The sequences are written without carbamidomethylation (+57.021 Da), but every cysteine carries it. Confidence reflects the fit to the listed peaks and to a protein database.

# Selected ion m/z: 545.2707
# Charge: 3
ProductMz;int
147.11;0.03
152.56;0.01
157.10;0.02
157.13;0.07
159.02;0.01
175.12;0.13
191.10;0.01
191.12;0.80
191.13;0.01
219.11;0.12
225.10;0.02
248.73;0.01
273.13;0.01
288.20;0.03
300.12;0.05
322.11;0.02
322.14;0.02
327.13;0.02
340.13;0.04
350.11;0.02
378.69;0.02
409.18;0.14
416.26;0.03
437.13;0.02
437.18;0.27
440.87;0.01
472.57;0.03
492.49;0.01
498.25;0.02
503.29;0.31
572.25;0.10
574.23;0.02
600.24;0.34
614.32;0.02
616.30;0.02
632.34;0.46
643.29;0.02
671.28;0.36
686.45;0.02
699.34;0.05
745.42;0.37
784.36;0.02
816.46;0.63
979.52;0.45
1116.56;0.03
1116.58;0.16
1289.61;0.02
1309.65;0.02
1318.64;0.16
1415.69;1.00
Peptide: AFPSDHYAIESQIR 0.99
PTMs: none
Chemical formula: C73H108N20O23
Mass error: +0.4 ppm
Taxon: Caenorhabditis elegans
Precursor neutral mass: 1632.790 Da
Residues the ladder does not order: A1-F2
Peak identities:
175.12 y1
191.12 a2
219.11 b2
288.20 y2
300.12 int PSD
340.13 int SDH
416.26 y3
437.18 int PSDH
472.57 y12+++
503.29 y4
600.24 int PSDHY
614.32 y5-H2O
616.30 y10++
632.34 y5
671.28 int PSDHYA
699.34 y12-H2O++
745.42 y6
816.46 y7
979.52 y8
1116.58 y9
1318.64 y11
1415.69 y12

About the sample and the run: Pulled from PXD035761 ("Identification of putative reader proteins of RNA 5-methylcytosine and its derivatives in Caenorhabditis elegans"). The biological material was derived from Caenorhabditis elegans. RNA pulldown study to find proteins that read 5-methylcytosine (m5C) and its oxidised derivatives (hm5C, hm5Cm, f5C) in C. elegans. Biotinylated RNA baits carrying modified cytosines in single-strand, double-strand and loop contexts were incubated with whole-worm lysates from gravid adults, with beads-only and unmodified-C baits as controls, in biological triplicate. Experimental condition: material: whole worm lysate, RNA bait pulldown; time: gravid adult; medium: NGM plates with E. coli HB101. Enzyme used for proteolysis: trypsin. Instrument = Q Exactive. Note that fragments of known charge are reported as if singly charged.